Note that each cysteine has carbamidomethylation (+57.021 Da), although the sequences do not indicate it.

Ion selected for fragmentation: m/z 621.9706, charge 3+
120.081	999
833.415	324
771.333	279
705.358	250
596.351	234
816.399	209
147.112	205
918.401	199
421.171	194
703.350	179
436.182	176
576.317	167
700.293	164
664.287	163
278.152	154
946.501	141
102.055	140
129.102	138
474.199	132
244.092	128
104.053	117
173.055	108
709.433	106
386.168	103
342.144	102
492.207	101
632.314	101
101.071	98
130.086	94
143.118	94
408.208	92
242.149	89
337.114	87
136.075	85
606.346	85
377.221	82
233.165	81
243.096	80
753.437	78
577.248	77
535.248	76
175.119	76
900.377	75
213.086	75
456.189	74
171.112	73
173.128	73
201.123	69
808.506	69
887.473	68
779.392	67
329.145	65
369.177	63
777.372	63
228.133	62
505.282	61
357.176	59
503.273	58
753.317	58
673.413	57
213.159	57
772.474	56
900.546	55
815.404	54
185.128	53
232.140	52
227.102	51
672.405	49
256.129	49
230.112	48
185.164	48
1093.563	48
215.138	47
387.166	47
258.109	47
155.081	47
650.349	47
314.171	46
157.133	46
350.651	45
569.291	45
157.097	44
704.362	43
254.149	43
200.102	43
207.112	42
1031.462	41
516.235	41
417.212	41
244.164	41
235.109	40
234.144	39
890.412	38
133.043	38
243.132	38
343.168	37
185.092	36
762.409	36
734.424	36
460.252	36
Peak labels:
147.112 → y1 +K
278.152 → y2 +M
377.221 → y3 +V
505.282 → y4 +Q
576.317 → y5 +A
705.358 → y6 +E
833.415 → y7 +Q
417.212 → y7++
946.501 → y8 +L
1093.563 → y9 +F
155.081 → b2 +PG
256.129 → b3 +T
387.166 → b4 +M
474.199 → b5 +S
700.293 → b7 +PE
771.333 → b8 +A
918.401 → b9 +F
129.102 → y1-H2O
130.086 → y1-NH3
815.404 → y7-H2O
816.399 → y7-NH3
408.208 → y7-H2O++
456.189 → b5-H2O
753.317 → b8-H2O
228.133 → a3
890.412 → a9
157.097 → int(SP-CO)
185.092 → int(SP)
200.102 → int(AQ)
227.102 → int(PE)
230.112 → int(QE-CO)
242.149 → int(LQ)
258.109 → int(QE)
329.145 → int(QEA)
460.252 → int(AFLQ)
101.071 → immonium Q
102.055 → immonium E
104.053 → immonium M
120.081 → immonium F
First choice: PGTMSPEAFLQEAQVMK
Confidence: very high, 99%
Modified residues: none; Elemental formula: C81H130N20O26S2; Explained intensity: 52%; Backbone bonds with an ion: 14 of 16; Protein: Proto-oncogene tyrosine-protein kinase Src (SRC, P12931); Location: 302-318; Taxon: Homo sapiens; Measured neutral mass: 1862.890 Da; Order taken from the database: P1-G2, P6-E7

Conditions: Sampled organism(s): Homo sapiens. The sample: material: cell line; strain: 59M. Protease used: trypsin. Frag. method: HCD.